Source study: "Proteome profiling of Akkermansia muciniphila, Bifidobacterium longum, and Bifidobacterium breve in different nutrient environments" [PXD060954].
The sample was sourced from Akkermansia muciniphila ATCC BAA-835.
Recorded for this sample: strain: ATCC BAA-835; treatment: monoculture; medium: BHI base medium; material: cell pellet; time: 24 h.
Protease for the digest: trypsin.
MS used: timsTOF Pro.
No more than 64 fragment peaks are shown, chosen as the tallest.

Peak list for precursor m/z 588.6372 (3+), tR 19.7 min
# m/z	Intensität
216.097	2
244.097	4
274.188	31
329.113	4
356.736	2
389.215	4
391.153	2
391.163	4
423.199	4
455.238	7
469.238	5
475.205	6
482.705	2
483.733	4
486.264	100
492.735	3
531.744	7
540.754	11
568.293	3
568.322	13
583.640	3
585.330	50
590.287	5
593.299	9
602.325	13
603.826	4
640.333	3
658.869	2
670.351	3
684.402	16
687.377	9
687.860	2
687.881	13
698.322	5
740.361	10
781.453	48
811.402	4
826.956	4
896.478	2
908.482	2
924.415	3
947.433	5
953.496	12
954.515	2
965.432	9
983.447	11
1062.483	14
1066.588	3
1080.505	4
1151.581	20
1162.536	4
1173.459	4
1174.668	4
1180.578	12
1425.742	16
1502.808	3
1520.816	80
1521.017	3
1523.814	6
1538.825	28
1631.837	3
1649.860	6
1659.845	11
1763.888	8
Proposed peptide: NEFGIHLGDPVVPDVR
Estimated probability: 99%
Next best: none found
Elemental formula: C79H122N22O24 | Intensity explained: 72% | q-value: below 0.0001 | Organism: Akkermansia muciniphila | Residues whose order the peaks leave open: V15-R16
Fragment matches:
a(2)	216.097
b(2)	244.097
y(2)	274.188
y(3)	389.215
b(3)	391.163
int HLGD	423.199
int FGIH	455.238
y(4)-NH3	469.238
y(4)	486.264
b(10)-H2O 2+	531.744
b(10) 2+	540.754
y(5)	585.330
b(11) 2+	590.287
y(11) 2+	602.325
y(12) 2+	658.869
y(6)	684.402
y(13) 2+	687.377
y(13) 2+ isotope	687.881
b(6)	698.322
y(7)	781.453
b(7)	811.402
y(8)	896.478
y(9)	953.496
b(9)-H2O	965.432
b(9)	983.447
b(10)-H2O	1062.483
y(10)	1066.588
b(10)	1080.505
b(11)-NH3	1162.536
y(14)-H2O	1502.808
y(14)	1520.816
y(15)-H2O	1631.837
y(15)	1649.860
parent	1763.888